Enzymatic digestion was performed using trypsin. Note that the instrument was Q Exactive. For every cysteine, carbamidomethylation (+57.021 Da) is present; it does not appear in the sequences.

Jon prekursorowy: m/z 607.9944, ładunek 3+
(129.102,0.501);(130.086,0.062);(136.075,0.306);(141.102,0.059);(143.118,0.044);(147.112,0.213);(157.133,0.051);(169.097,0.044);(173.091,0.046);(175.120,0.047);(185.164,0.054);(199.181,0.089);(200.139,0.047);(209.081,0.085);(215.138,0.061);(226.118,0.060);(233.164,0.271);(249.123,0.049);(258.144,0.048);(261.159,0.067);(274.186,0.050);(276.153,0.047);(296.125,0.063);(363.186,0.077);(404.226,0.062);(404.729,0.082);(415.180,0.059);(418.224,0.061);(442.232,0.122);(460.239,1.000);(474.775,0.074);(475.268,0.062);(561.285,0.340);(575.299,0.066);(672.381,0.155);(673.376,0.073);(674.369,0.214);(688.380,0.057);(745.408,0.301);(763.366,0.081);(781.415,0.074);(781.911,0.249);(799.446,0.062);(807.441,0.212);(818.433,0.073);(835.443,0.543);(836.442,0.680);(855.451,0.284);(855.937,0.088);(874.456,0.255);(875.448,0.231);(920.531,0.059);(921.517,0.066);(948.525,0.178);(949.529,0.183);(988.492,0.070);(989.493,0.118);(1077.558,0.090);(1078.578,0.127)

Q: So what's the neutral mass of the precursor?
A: The expression (m/z − 1.00728) × 3 evaluates to 1820.961 Da.

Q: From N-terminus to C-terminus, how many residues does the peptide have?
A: It contains 16 residues.

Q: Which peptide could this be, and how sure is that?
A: IFSRPAYIEALTPSEK
Estimated probability: 0.99

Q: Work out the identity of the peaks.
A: {"y1": 147.112, "y2": 276.153, "y3": 363.186, "y4": 460.239, "y5": 561.285, "y6": 674.369, "y7": 745.408, "y8": 874.456, "y14 2+": 781.415, "b2": 261.159, "b6": 672.381, "b7": 835.443, "b7 2+": 418.224, "b8": 948.525, "b8 2+": 474.775, "b9": 1077.558, "y1-H2O": 129.102, "y1-NH3": 130.086, "y2-H2O": 258.144, "y3-H2O 2+": 173.091, "y4-H2O": 442.232, "a2": 233.164, "a8": 920.531, "internal PA-CO": 141.102, "internal PA": 169.097, "internal LT": 215.138, "internal TPSE": 415.180, "imm Y": 136.075, "b8 13C": 949.529}

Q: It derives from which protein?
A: Glutathione S-transferase (VL15_35155, A0A0J5WHQ6, Burkholderia cepacia), residues 184 to 199; the same sequence is also encoded elsewhere (other genes: 1).